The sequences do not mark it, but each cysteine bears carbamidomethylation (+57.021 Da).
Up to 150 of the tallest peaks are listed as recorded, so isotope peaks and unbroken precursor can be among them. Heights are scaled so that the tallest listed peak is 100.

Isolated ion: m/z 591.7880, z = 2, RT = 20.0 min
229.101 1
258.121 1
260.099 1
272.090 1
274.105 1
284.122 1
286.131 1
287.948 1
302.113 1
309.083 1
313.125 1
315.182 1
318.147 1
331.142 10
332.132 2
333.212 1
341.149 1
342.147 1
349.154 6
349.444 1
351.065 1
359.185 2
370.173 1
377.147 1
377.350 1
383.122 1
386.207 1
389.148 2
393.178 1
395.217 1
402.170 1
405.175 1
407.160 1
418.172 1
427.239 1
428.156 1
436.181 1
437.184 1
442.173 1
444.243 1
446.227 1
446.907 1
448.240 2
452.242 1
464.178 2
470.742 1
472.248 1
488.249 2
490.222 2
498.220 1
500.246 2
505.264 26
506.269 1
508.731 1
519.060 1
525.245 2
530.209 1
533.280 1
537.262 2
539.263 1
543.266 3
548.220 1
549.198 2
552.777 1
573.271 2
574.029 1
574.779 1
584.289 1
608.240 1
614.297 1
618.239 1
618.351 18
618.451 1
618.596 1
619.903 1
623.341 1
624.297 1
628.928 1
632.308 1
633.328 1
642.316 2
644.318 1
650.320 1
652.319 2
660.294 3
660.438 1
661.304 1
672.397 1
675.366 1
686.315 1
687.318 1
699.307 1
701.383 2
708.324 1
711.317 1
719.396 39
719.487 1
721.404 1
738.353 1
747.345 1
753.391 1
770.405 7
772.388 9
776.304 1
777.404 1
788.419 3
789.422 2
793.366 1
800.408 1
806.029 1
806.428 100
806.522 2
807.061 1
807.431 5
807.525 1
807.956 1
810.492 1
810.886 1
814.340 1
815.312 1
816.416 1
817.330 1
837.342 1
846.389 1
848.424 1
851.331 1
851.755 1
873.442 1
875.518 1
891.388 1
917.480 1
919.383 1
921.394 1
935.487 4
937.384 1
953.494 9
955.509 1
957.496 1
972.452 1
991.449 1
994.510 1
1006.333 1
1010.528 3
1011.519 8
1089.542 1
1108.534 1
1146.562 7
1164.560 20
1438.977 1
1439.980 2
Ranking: {"GDGFSTIGDSVK": "secure, 99%"}
Formula: C50H79N13O20
Mass error: +4.2 ppm
Explained intensity: 58%
Bond coverage: 9 of 11
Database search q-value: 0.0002
What each peak is: y3 333.212; y4 448.240; y5 505.264; y6 618.351; y7 719.396; y8 806.428; y9 953.494; y10 1010.528; b4 377.147; b5 464.178; b10 937.384; y7-18 701.383; y8-18 788.419; y9-18 935.487; y11-17 1108.534; b7-18 660.294; b10-18 919.383; a4 349.154; a5 436.181; int GFST 393.178; int DGFS 407.160; y5 isotope 506.269; y8-18 isotope 789.422; y8 isotope 807.431

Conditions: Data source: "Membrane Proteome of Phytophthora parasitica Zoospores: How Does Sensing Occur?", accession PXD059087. The sample comes from Phytophthora nicotianae. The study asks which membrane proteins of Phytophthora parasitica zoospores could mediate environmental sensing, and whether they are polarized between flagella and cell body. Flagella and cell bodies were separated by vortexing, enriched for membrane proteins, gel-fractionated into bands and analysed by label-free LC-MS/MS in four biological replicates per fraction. Recorded for this sample: material: zoospore flagella membrane fraction; time: zoospore stage; medium: V8 liquid medium, then 2% water agar for 7 days, zoospores released in water; extract: membrane-enriched (Mem-PER), SDS-PAGE gel band in-gel tryptic digest. Digestion of the proteins employed trypsin. Acquired on timsTOF Pro.